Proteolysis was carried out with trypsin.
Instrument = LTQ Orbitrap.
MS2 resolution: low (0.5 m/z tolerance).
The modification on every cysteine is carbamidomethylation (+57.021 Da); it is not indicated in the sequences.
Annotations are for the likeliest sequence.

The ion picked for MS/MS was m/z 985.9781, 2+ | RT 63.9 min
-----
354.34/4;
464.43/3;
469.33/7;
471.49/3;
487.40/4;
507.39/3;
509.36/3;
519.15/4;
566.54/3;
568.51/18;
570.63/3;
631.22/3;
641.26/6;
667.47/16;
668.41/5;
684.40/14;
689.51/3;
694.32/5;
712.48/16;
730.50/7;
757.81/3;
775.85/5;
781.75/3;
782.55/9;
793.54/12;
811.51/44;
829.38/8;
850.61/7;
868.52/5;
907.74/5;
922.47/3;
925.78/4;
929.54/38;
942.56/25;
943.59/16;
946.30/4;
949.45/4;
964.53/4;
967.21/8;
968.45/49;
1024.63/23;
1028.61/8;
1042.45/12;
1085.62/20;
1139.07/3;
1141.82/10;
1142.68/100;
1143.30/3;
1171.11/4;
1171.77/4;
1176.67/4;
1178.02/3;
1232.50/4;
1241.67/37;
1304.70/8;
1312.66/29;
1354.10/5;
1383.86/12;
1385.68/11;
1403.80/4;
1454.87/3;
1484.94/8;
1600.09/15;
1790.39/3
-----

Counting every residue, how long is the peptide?
Number of residues: 21.

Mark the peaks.
354.34	b5-H2O
464.43	y4-NH3
469.33	b6-H2O
487.40	b6
568.51	y5
641.26	b8-H2O
667.47	y6
668.41	y6 13C
712.48	b9-H2O
730.50	b9
782.55	y7
811.51	b10-H2O
829.38	b10
868.52	b11-H2O
929.54	y8
1024.63	b13-H2O
1028.61	y9
1042.45	b13
1085.62	y10
1142.68	y11
1171.77	b14-H2O
1241.67	y12
1304.70	b15
1312.66	y13
1383.86	y14
1385.68	b16-H2O
1403.80	b16
1484.94	y15
1600.09	y16

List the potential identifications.
GTGGVDTAAVGGVFDVSNADR[+6.0201]
Estimated confidence: near certain
Alternatives: none close

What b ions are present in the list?
b6, b9, b10, b13, b15 and b16.

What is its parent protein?
Creatine kinase B-type (Ckb, Q04447), residues 321 to 341.